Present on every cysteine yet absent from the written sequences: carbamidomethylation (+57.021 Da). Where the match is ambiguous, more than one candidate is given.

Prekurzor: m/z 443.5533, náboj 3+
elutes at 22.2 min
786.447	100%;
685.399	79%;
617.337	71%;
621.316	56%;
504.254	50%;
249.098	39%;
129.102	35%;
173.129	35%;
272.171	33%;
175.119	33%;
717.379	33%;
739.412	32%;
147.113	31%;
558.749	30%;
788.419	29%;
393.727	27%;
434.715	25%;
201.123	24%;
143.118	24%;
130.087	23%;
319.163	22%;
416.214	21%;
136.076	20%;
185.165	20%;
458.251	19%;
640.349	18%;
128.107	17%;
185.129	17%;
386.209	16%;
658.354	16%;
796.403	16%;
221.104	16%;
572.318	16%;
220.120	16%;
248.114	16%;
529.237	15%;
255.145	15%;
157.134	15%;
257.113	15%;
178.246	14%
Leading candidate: LVDDDDREVPR
Reliability: fairly high
Precursor error: +0.9 ppm
Share of listed intensity explained: 16%
Backbone bonds with an ion: 4 of 10
Neutral mass: 1327.638 Da
Matched peaks: 175.119 -> y1; 272.171 -> y2; 386.209 -> y6++; 558.749 -> y9++; 529.237 -> b9++; 255.145 -> y2-NH3; 434.715 -> y7-H2O++; 185.165 -> a2

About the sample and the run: The sample was taken from Moorella thermoacetica ATCC 39073. Sample conditions: strain: ATCC 39073. The protease used was trypsin. Mass spectrometer Orbitrap Fusion Lumos, fragmentation HCD.